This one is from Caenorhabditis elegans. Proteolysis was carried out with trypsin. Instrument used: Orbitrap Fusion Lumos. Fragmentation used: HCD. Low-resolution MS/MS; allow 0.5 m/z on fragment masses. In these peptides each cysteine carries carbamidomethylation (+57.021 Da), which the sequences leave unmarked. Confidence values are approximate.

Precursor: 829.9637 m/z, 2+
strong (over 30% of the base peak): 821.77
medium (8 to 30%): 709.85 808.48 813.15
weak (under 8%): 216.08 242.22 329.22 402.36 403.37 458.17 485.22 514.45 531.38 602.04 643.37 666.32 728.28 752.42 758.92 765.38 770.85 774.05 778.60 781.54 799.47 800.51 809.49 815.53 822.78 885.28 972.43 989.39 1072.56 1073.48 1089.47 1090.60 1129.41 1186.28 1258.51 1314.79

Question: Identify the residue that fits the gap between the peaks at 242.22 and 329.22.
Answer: gap=87.00; residue=serine (S); residue mass=87.03

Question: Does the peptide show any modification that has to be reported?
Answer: No, nothing to report.

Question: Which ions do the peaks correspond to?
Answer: y12++ 709.85, b2 242.22, y4 531.38, y3 402.36, b3 329.22, y10++ 602.04, y4-NH3 514.45, y9 1089.47, y9-NH3 1072.56

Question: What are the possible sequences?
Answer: {"LKSQLTSQLEEARR": "99%"}

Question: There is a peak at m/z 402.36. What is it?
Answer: m/z: 402.36 | Ion: y3 | Description: the last 3 residues (ARR), charge 1+

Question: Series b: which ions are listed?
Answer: b2 and b3.